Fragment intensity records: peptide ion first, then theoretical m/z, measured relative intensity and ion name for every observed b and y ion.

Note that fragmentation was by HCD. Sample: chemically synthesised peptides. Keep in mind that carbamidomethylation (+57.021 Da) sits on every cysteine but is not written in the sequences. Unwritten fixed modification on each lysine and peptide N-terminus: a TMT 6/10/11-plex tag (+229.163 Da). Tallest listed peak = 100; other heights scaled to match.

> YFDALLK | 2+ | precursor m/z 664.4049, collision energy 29
376.276 → 31 <y1>; 393.234 → 34 <b1>
489.360 → 19 <y2>; 540.302 → 15 <b2>
602.444 → 11 <y3>; 655.329 → 97 <b3>
673.481 → 100 <y4>; 726.366 → 14 <b4>
788.508 → 22 <y5>; 839.450 → 24 <b5>
935.576 → 32 <y6>; 952.534 → 21 <b6>

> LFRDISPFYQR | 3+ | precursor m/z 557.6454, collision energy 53
175.119 → 96 <y1>; 303.178 → 16 <y2>
323.716 → 19 <b3++>; 343.254 → 94 <b1>
381.229 → 100 <b4++>; 437.771 → 10 <b5++>
466.241 → 18 <y3>; 481.287 → 22 <b6++>
490.323 → 38 <b2>; 529.813 → 4 <b7++>
613.309 → 20 <y4>; 646.424 → 3 <b3>
710.362 → 20 <y5>; 761.451 → 7 <b4>
797.394 → 8 <y6>; 910.478 → 7 <y7>
961.567 → 2 <b6>; 1025.505 → 3 <y8>

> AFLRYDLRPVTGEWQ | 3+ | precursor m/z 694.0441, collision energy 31
147.076 → 27 <y1>; 333.156 → 9 <y2>
359.234 → 9 <b4++>; 498.279 → 100 <b6++>
632.872 → 9 <b8++>; 874.488 → 18 <b13++>
1085.574 → 18 <y9>